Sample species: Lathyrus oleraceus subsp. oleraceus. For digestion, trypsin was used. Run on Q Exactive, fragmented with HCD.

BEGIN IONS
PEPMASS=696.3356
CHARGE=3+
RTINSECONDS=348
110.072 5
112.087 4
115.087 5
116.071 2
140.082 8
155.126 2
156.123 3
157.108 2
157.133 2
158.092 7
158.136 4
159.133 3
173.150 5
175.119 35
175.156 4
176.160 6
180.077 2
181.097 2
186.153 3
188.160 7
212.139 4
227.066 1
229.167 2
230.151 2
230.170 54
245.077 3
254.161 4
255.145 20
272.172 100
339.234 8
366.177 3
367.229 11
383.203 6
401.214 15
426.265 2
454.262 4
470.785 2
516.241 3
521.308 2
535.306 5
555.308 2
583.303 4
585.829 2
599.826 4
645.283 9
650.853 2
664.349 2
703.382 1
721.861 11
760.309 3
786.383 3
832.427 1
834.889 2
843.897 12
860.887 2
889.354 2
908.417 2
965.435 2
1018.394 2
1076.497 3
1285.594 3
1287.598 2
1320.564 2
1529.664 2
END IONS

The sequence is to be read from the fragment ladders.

The neutral mass is 2085.985 Da for the 3+ precursor at m/z 696.3356.

Series: y; read from: C-terminus; start: water plus a proton (19.018):
y1 175.119: +156.101 = R
y2 272.172: +97.053 = P
y3 401.214: +129.042 = E
y4 516.241: +115.027 = D
y5 645.283: +129.042 = E
y6 760.309: +115.026 = D
y7 889.354: +129.045 = E
y8 1018.394: +129.040 = E
Remainder from the last y ion to MH+: 1068.60 = a gap, left open

For the b series, read from the N-terminus and start from a proton (1.007):
b1 367.229: +366.222 = H with the terminal +229.16
b2 454.262: +87.033 = S
b3 583.303: +129.041 = E

b 583.303 plus y 1018.394 differs from the neutral mass plus two protons by 486.30 = a gap, perhaps E + K(+229.16)

Combined: [TMT6plex]-HSE[486.30 Da]EEDEDEPR. These steps give only the mass of each gap.

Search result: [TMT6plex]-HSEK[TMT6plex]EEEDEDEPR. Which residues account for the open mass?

Gap 486.30 -> K[TMT6plex]E (486.300)
The peptide's calculated mass is 2085.986 Da.

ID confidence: very high, 99%
Identified fragments: 110.072 imm. H, 112.087 imm. R-NH3, 157.108 y1-H2O, 158.092 y1-NH3, 175.119 y1, 227.066 int(ED-H2O), 230.170 tag ion, 245.077 int(ED), 254.161 y2-H2O, 255.145 y2-NH3, 272.172 y2, 339.234 a1, 367.229 b1, 383.203 y3-H2O, 401.214 y3, 426.265 a2, 454.262 b2, 470.785 b4²⁺, 516.241 y4, 535.306 b5²⁺, 555.308 a3, 583.303 b3, 599.826 b6²⁺, 645.283 y5, 664.349 b7²⁺, 703.382 int(SEK[TMT6plex]E), 721.861 b8²⁺, 760.309 y6, 786.383 b9²⁺, 834.889 b10-H2O²⁺, 843.897 b10²⁺, 860.887 y12²⁺, 889.354 y7, 908.417 b11²⁺, 1018.394 y8